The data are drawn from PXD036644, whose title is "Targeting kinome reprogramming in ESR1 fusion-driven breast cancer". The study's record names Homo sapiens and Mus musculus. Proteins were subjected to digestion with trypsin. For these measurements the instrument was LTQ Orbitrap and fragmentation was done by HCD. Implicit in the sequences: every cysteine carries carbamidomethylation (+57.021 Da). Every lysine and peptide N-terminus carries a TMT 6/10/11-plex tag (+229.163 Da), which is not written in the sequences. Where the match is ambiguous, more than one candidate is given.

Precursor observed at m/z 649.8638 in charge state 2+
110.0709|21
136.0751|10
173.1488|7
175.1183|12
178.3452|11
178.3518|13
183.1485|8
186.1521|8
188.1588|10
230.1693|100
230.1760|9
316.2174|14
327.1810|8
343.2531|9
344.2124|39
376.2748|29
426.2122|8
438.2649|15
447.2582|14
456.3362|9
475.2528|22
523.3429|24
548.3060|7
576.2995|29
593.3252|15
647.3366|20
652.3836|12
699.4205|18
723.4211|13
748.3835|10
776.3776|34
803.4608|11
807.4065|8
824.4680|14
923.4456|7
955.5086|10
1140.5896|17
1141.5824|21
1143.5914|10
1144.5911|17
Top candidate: NMTAEFK
ID confidence: confident, 99%
Elemental formula: C52[13C]8H97N11[15N]2O16S
Monoisotopic mass: 1297.7106 Da
Cleavages seen: 6 of 6
Neutral mass: 1297.713 Da
Annotated peaks: intact tag (230.1693); a1 (316.2174); b1 (344.2124); y1 (376.2748); a2 (447.2582); b2 (475.2528); y2 (523.3429); a3 (548.3060); b3 (576.2995); b4 (647.3366); y3 (652.3836); y4 (723.4211); a5 (748.3835); b5 (776.3776); y5 (824.4680); b6 (923.4456); y6 (955.5086)